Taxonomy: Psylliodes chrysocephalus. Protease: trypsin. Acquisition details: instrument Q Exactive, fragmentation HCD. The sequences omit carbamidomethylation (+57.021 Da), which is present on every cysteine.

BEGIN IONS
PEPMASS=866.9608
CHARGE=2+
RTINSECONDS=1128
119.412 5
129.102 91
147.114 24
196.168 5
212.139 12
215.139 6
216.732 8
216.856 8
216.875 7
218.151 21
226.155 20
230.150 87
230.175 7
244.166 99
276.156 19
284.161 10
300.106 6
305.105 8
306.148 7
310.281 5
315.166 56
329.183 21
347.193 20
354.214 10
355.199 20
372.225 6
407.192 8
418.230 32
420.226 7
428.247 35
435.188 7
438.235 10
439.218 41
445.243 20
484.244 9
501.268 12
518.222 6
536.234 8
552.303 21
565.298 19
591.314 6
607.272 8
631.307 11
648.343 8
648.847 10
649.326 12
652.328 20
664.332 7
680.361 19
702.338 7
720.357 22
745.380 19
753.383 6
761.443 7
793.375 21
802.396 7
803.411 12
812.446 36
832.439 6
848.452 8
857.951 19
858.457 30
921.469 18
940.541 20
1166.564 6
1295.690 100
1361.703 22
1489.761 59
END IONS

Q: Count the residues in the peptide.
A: Number of residues: 15.

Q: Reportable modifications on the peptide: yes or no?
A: Yes. The peptide carries the following: cyclisation to pyroglutamate on the N-terminus.

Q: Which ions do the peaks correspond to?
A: y1 (147.114) | y2 (244.166) | y3 (372.225) | y4 (501.268) | y7 (812.446) | y8 (940.541) | y11 (1295.690) | y11^2+ (648.343) | b4 (438.235) | b6 (664.332) | b7 (793.375) | b8 (921.469) | b12 (1361.703) | b13 (1489.761) | b13^2+ (745.380) | y1-H2O (129.102) | y2-H2O (226.155) | y3-H2O (354.214) | y3-NH3 (355.199) | y4-NH3 (484.244) | y10-NH3^2+ (591.314) | b4-H2O (420.226) | prec-H2O^2+ (857.951) | prec-NH3^2+ (858.457) | int. TK-H2O (212.139) | int. TI (215.139) | int. TK (230.150) | y11^2+ M+1 (648.847)

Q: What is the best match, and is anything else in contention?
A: [Gln->pyro-Glu]-QPTKPEEKPTIEQPK, 0.99

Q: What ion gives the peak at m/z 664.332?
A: The m/z 664.332 peak is b6, meaning the first 6 residues (QPTKPE), charge 1+.

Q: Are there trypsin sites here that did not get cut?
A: Missed cleavages: none.

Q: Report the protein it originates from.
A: Titin (PSYICH_LOCUS13790, A0A9P0D7V0), residues 720 to 734.

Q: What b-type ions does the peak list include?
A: b4, b6, b7, b8, b12 and b13.